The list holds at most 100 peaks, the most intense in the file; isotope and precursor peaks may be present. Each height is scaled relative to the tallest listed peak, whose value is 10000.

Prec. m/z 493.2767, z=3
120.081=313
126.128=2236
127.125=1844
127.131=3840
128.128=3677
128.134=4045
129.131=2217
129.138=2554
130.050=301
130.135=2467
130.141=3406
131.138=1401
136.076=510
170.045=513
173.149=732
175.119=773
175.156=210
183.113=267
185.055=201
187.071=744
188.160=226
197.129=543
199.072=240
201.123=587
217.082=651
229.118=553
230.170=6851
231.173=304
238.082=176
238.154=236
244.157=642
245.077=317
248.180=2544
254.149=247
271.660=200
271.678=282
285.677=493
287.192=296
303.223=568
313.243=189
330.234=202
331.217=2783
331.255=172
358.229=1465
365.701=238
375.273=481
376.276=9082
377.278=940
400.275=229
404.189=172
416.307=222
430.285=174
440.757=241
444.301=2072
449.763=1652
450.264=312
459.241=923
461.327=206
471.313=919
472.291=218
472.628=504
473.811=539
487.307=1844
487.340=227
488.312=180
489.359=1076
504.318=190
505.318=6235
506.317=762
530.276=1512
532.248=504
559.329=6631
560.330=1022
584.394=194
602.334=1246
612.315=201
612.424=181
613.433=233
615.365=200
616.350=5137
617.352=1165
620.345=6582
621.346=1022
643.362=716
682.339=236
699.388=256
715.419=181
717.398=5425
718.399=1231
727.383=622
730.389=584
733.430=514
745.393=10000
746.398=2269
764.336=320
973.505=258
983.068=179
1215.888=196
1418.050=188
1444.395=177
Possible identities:
1. [TMT6plex]-TLDGELDEK[TMT6plex] (99%)
Modifications: a TMT 6/10/11-plex tag on the N-terminus and a TMT 6/10/11-plex tag on K9
Calculated mass: 1476.8077 Da
Precursor mass error: +0.4 ppm
Explained intensity: 81%
Source protein: Laminin subunit beta-1 (LAMB1, P07942)
Protein positions: 1689-1697
Residues whose order the peaks leave open: none
Fragment ions: 376.276: y1, 505.318: y2, 620.345: y3, 733.430: y4, 331.217: b1, 444.301: b2, 559.329: b3, 616.350: b4, 745.393: b5, 973.505: b7, 487.307: y2-H2O, 244.157: y2-H2O 2+, 602.334: y3-H2O, 715.419: y4-H2O, 727.383: b5-H2O, 303.223: a1, 416.307: a2, 717.398: a5, 187.071: internal-GE, 201.123: internal-LD-CO, 217.082: internal-DE-CO, 229.118: internal-LD, 245.077: internal-DE, 230.170: intact tag, 126.128: reporter, 127.125: reporter, 127.131: reporter, 128.128: reporter, 128.134: reporter, 129.131: reporter, 129.138: reporter, 130.135: reporter, 130.141: reporter, 131.138: reporter, 231.173: intact tag 13C, 377.278: y1 13C, 488.312: y2-H2O 13C, 506.317: y2 13C, 560.330: b3 13C, 617.352: b4 13C, 621.346: y3 13C, 718.399: a5 13C, 746.398: b5 13C

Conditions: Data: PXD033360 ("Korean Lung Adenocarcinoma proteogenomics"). The sample was taken from Homo sapiens. Experimental condition: material: lung tissue; clinical group: never-smoker lung adenocarcinoma without EGFR or ALK alteration; extract: tryptic peptides, high-pH reversed-phase fraction, global proteome; fraction: 17. The digest was prepared with trypsin. Measured on Q Exactive (HCD).